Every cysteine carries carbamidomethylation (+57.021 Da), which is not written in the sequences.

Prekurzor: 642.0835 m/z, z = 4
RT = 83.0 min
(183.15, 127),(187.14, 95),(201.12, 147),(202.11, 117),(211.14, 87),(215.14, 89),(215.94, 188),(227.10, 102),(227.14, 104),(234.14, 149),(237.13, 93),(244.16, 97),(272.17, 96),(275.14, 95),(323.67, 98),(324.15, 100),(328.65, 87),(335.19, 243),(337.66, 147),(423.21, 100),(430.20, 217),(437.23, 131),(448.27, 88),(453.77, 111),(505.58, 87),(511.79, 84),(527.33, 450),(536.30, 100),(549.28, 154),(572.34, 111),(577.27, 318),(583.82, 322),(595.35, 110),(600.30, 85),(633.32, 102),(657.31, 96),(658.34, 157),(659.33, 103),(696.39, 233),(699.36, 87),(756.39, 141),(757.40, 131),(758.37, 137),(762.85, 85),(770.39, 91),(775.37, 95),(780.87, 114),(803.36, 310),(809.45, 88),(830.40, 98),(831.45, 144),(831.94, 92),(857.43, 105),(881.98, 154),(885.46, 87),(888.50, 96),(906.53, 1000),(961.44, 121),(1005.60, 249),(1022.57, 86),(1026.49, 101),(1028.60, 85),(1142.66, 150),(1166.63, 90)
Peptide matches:
- GSERFPETGYLWHVPLTFITSK (confidence 99%)
Modifications: none; Chemical formula: C121H177N29O33; Theoretical neutral mass: 2564.3064 Da; Mass error: -0.6 ppm; Share of listed intensity explained: 58%; Cleavages seen: 14 of 21; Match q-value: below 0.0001
What each peak is:
183.15  int(PL-CO)
187.14  int(LT-CO)
211.14  int(PL)
215.14  int(LT)
227.10  int(PE)
234.14  y2
237.13  int(HV)
324.15  int(WH)
335.19  y3
337.66  b6 2+
423.21  int(WHV)
430.20  b4
437.23  int(LWH)
448.27  y4
453.77  y8 2+
536.30  int(LWHV)
549.28  a5
572.34  int(PLTFI)
577.27  b5
595.35  y5
696.39  y6
775.37  a7
780.87  b13 2+
803.36  b7
830.40  b14 2+
831.45  y14 2+
881.98  y15 2+
888.50  y8-H2O
906.53  y8
961.44  b9
1005.60  y9
1142.66  y10

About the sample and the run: Organism(s): Mus musculus. The sample: strain: C57BL/6; material: jejunum enterocytes. The digesting enzyme was trypsin. Fragmentation mode: HCD.